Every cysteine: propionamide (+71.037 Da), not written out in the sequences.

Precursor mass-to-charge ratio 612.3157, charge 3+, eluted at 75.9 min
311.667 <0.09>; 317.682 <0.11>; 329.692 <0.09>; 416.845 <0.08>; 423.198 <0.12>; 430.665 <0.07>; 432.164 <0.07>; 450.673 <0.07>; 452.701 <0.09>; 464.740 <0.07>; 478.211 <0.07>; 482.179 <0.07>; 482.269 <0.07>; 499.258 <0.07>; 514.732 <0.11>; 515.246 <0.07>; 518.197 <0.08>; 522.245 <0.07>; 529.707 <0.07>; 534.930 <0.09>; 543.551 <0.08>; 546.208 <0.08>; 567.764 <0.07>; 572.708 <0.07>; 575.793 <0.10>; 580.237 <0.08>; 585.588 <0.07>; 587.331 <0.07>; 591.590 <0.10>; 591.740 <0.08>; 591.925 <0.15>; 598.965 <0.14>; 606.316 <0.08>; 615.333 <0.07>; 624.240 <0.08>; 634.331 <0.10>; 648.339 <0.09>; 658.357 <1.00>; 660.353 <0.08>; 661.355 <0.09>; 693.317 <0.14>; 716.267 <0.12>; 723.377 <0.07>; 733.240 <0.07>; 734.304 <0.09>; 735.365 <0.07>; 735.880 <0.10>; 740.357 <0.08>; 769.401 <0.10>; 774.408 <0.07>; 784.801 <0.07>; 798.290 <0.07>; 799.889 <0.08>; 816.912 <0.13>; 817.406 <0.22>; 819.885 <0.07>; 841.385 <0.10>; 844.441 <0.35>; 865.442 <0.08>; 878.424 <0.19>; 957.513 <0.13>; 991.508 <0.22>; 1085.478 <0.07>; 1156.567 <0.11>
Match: YKEQVETLWPWIDK
Probability correct: 90%
Modifications: none; Molecular formula: C88H127N19O24; Error: -2.6 ppm; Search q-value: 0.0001; Species: Homo sapiens; Measured neutral mass: 1833.925 Da
Ions assigned:
606.32 precursor-H2O+++
648.34 b5+
658.36 y5+
844.44 y6+
878.42 b7+
957.51 y7+
991.51 b8+

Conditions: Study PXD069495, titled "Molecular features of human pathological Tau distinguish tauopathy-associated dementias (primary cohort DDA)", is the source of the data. The sample was prepared from Homo sapiens. Recorded for this sample: material: cerebral cortex; clinical group: Alzheimer disease; extract: sarkosyl-insoluble fraction. Proteins were subjected to digestion with trypsin. MS used: timsTOF Pro.